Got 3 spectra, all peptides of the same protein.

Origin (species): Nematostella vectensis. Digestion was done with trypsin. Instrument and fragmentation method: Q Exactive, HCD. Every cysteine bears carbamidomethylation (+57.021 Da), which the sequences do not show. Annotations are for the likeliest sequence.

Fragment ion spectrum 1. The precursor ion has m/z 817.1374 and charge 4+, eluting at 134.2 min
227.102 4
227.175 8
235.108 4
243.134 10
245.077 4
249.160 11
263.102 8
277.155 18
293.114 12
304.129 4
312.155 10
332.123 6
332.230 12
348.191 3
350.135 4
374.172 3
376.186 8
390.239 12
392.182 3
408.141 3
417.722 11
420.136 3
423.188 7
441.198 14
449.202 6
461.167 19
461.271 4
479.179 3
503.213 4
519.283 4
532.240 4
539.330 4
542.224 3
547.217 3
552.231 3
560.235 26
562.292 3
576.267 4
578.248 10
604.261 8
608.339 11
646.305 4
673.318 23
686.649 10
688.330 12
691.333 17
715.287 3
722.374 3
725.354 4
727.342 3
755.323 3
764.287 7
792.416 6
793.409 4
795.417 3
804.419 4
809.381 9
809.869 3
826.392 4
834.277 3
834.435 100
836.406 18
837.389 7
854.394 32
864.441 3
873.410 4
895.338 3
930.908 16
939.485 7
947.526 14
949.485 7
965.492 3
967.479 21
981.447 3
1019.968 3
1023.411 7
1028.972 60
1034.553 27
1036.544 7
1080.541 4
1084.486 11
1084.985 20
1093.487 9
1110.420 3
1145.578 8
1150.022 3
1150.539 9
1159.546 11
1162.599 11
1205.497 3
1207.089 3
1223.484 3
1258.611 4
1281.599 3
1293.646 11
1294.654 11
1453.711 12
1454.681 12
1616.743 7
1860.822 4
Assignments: 332.230 [y3 +GKK], 461.271 [y4 +E], 608.339 [y5 +F], 834.435 [y7 +PE], 417.722 [y7++], 947.526 [y8 +L], 1034.553 [y9 +S], 1162.599 [y10 +Q], 1293.646 [y11 +M], 727.342 [y12++ +C], 1616.743 [y13 +Y], 873.410 [y14++ +E], 1860.822 [y15 +D], 930.908 [y15++], 1028.972 [y17++ +PV], 1093.487 [y18++ +E], 1150.022 [y19++ +I], 350.135 [b3 +EGY], 479.179 [b4 +E], 578.248 [b5 +V], 691.333 [b6 +L], 854.394 [b7 +Y], 967.479 [b8 +L], 1080.541 [b9 +I], 1145.578 [y10-NH3], 1019.968 [y17-H2O++], 1084.486 [y18-H2O++], 1084.985 [y18-NH3++], 332.123 [b3-H2O], 461.167 [b4-H2O], 560.235 [b5-H2O], 673.318 [b6-H2O], 949.485 [b8-H2O], 939.485 [a8], 227.102 [int EP], 227.175 [int LI], 243.134 [int IE], 245.077 [int DE], 249.160 [int LY-CO], 277.155 [int LY], 293.114 [int YE], 312.155 [int PVD], 374.172 [int PEF], 390.239 [int LYL], 392.182 [int YEV], 408.141 [int DEY], 420.136 [int CMQ], 441.198 [int EPVD], 449.202 [int GYEV], 503.213 [int PEFE], 519.283 [int YLIE], 604.261 [int PVDEY], 688.330 [int PEFEGK], 1294.654 [y11 13C]
Possible identities:
  EGYEVLYLIEPVDEYCMQSLPEFEGKK, probability 0.99

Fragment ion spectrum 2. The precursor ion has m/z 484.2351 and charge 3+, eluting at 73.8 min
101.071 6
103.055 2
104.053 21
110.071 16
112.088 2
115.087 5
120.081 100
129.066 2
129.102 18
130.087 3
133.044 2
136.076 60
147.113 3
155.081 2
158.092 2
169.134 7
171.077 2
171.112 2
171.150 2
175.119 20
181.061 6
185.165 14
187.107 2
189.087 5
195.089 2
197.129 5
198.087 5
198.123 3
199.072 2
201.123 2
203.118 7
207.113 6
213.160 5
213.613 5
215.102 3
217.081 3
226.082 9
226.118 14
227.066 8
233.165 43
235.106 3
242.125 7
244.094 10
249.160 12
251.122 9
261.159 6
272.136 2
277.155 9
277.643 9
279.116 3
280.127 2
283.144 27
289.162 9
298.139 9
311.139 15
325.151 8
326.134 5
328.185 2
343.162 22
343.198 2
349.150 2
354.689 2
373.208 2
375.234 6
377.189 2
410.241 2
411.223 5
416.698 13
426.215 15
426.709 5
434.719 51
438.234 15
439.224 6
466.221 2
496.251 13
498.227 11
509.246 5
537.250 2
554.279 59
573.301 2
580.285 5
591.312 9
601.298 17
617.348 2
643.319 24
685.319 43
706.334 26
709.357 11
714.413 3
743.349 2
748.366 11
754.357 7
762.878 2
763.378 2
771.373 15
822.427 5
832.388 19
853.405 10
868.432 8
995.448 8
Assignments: 175.119 [y1 +R], 289.162 [y2 +N], 426.215 [y3 +H], 213.613 [y3++], 242.125 [y4++ +G], 554.279 [y5 +A], 277.643 [y5++], 685.319 [y6 +M], 832.388 [y7 +F], 416.698 [y7++], 995.448 [y8 +Y], 498.227 [y8++], 244.094 [b2 +QD], 343.162 [b3 +V], 158.092 [y1-NH3], 272.136 [y2-NH3], 466.221 [y4-NH3], 537.250 [y5-NH3], 226.082 [b2-H2O], 227.066 [b2-NH3], 325.151 [b3-H2O], 326.134 [b3-NH3], 438.234 [b4-H2O], 439.224 [b4-NH3], 601.298 [b5-H2O], 748.366 [b6-H2O], 101.071 [a1], 129.066 [int AG], 185.165 [int VI-CO], 187.107 [int DV-CO], 195.089 [int GH], 213.160 [int VI], 215.102 [int DV], 249.160 [int IY-CO], 251.122 [int FM-CO], 277.155 [int IY], 279.116 [int FM], 283.144 [int YF-CO], 311.139 [int YF], 328.185 [int DVI], 104.053 [imm(M)], 110.071 [imm(H)], 112.088 [imm(R-NH3)], 120.081 [imm(F)], 136.076 [imm(Y)]
Possible identities:
  QDVIYFMAGHNR, probability 0.99

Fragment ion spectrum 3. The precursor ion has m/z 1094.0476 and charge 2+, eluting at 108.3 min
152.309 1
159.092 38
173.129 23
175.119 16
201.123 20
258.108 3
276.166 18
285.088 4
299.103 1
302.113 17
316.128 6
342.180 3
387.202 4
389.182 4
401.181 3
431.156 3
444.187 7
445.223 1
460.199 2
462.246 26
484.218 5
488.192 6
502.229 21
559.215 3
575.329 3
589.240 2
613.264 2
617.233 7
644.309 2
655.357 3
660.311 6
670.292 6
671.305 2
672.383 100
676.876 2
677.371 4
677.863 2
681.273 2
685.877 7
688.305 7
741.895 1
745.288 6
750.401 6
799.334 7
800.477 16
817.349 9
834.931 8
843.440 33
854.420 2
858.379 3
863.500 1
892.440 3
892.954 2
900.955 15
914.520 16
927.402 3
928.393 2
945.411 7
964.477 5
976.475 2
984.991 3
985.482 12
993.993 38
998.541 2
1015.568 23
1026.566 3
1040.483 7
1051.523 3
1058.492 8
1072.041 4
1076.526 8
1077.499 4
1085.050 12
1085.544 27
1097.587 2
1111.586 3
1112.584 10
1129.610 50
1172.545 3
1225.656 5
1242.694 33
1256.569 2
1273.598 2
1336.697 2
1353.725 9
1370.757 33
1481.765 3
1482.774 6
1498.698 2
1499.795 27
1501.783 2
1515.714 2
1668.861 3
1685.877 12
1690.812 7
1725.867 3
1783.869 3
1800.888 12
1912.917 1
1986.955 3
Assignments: 175.119 [y1 +R], 276.166 [y2 +T], 462.246 [y3 +W], 575.329 [y4 +I], 672.383 [y5 +P], 800.477 [y6 +K], 914.520 [y7 +N], 1015.568 [y8 +T], 1129.610 [y9 +N], 1242.694 [y10 +L], 1370.757 [y11 +Q], 685.877 [y11++], 1499.795 [y12 +E], 750.401 [y12++], 1685.877 [y13 +W], 843.440 [y13++], 1800.888 [y14 +D], 900.955 [y14++], 993.993 [y15++ +W], 201.123 [b2 +TV], 387.202 [b3 +W], 502.229 [b4 +D], 688.305 [b5 +W], 817.349 [b6 +E], 945.411 [b7 +Q], 1058.492 [b8 +L], 1172.545 [b9 +N], 1515.714 [b12 +TNK], 1725.867 [b14 +PI], 445.223 [y3-NH3], 655.357 [y5-NH3], 998.541 [y8-NH3], 1112.584 [y9-NH3], 1225.656 [y10-NH3], 1353.725 [y11-NH3], 676.876 [y11-H2O++], 677.371 [y11-NH3++], 1482.774 [y12-NH3], 741.895 [y12-NH3++], 1668.861 [y13-NH3], 834.931 [y13-NH3++], 1783.869 [y14-NH3], 892.440 [y14-NH3++], 984.991 [y15-H2O++], 985.482 [y15-NH3++], 484.218 [b4-H2O], 670.292 [b5-H2O], 799.334 [b6-H2O], 927.402 [b7-H2O], 1040.483 [b8-H2O], 1498.698 [b12-NH3], 854.420 [b14-H2O++], 173.129 [a2], 660.311 [a5], 1085.050 [p-H2O++], 1085.544 [p-NH3++], 258.108 [int EQ], 302.113 [int WD], 316.128 [int WE], 401.181 [int VWD], 431.156 [int DWE], 444.187 [int WEQ], 488.192 [int WDW], 559.215 [int DWEQ], 617.233 [int WDWE], 159.092 [imm(W)]
Possible identities:
  TVWDWEQLNTNKPIWTR, probability 0.99

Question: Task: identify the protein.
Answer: Histidine kinase/HSP90-like ATPase domain-containing protein (NEMVEDRAFT_v1g181671, A7RT97).

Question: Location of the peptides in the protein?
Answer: TVWDWEQLNTNKPIWTR (346-362), QDVIYFMAGHNR (551-562), EGYEVLYLIEPVDEYCMQSLPEFEGKK (577-603).

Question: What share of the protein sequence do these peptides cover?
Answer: The coverage comes to 56 of 847 residues, or 7%.